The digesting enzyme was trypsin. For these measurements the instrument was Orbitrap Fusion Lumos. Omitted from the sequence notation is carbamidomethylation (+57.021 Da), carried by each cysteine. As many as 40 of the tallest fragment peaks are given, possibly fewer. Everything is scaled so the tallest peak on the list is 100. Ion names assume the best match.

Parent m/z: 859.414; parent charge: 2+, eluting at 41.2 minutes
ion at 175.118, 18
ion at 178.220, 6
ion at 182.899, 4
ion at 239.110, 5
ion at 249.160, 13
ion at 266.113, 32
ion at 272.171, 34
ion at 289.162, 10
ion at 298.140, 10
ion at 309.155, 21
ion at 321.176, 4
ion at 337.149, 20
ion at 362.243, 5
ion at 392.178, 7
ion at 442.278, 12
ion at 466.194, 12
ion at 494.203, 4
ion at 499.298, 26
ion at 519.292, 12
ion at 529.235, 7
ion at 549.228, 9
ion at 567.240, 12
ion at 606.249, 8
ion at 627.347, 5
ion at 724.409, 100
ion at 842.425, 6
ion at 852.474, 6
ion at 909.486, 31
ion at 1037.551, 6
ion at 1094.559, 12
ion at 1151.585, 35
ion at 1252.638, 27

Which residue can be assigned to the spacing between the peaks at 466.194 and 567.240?
A gap of 101.046 fits threonine (T), residue mass 101.048.

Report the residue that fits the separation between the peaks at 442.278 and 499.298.
The distance between the peaks is 57.020, which fits the residue mass of glycine (G), 57.021.

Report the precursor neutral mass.
1716.813 Da, which is the difference m/z − 1.00728 multiplied by 2.

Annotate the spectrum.
y1 +R	175.12
y4 +PGL	442.28
y5 +G	499.30
y6 +Q	627.35
y7 +P	724.41
y8 +Q	852.47
y9 +G	909.49
y10 +Q	1037.55
y11 +G	1094.56
y12 +G	1151.59
y13 +T	1252.64
b3 +[Gln->pyro-Glu]-QGP	266.11
b4 +A	337.15
b5 +E	466.19
b6 +T	567.24
b6-H2O	549.23
b7-H2O	606.25
a4	309.16
int PAE	298.14

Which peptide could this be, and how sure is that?
[Gln->pyro-Glu]-QGPAETGGQGQPQGPGLR, probability 99%

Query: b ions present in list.
b3, b4, b5 and b6.

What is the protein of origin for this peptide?
Protein SCO2 homolog, mitochondrial (SCO2, O43819), residues 41 to 58.